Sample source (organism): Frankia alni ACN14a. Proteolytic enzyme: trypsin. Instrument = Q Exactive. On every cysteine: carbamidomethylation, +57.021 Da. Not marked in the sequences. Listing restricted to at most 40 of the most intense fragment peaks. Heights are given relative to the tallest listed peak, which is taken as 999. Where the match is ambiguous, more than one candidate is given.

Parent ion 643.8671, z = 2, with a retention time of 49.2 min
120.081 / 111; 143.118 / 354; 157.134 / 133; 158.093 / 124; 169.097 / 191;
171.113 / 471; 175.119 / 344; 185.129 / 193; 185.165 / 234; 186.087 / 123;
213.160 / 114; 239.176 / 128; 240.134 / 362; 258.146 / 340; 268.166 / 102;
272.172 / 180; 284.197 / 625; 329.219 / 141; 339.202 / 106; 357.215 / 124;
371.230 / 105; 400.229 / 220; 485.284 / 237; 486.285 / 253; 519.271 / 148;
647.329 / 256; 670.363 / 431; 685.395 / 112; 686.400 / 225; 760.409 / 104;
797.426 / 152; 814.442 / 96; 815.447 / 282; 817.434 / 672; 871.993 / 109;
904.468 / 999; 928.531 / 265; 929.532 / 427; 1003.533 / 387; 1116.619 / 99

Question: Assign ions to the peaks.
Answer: 519.27 y4, 647.33 y5, 760.41 y6, 817.43 y7, 904.47 y8, 1003.53 y9, 1116.62 y10, 171.11 b2, 284.20 b3, 143.12 a2, 185.17 internal LV-CO, 213.16 internal LV, 240.13 internal SGI-H2O, 258.15 internal SGI, 357.22 internal LVSG

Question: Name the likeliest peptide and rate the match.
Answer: GILVSGIQACRL
Posterior probability: 99%

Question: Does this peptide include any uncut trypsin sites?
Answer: 1 altogether: after R11.

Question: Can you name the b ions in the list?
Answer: b2 and b3.

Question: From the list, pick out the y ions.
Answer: y4, y5, y6, y7, y8, y9 and y10.

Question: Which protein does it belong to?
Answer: ATP phosphoribosyltransferase (hisG, Q0RBH3), residues 273 to 284.